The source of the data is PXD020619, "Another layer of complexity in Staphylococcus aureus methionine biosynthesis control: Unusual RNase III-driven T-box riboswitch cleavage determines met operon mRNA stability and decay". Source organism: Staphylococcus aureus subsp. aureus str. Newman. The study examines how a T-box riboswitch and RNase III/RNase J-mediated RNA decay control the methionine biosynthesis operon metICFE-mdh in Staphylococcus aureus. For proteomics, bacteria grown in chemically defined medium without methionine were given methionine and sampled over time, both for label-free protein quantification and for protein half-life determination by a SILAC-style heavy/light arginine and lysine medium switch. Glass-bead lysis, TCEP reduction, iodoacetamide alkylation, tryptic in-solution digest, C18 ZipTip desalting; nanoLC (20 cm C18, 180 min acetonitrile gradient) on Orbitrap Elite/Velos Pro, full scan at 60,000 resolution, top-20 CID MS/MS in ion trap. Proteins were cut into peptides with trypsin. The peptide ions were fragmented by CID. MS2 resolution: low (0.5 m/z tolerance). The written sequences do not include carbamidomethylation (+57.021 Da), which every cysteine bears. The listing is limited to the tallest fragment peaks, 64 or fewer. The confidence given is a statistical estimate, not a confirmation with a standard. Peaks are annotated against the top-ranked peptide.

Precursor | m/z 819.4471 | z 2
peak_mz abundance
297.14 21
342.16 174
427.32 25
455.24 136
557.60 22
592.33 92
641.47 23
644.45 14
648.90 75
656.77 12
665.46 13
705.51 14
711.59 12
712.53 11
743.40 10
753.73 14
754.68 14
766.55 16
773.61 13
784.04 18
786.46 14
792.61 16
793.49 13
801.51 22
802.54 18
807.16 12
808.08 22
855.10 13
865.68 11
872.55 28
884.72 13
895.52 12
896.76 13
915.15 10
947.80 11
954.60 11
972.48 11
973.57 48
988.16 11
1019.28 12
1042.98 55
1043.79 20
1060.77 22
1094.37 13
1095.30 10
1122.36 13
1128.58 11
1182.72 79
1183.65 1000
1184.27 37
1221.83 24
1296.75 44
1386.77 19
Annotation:
y7	872.55
y8	973.57
y10	1183.65
y10++	592.33
y11	1296.75
y11++	648.90
b3	342.16
b4	455.24
b7	766.55
b12	1386.77
a4	427.32
Shortlist:
#1 DLLIPITEVDNYPK[Label:13C(6)15N(2)], probability 99%
Calculated mass: 1636.8803 Da
Error: -0.4 ppm
Taxon: Staphylococcus aureus
Observed mass: 1636.880 Da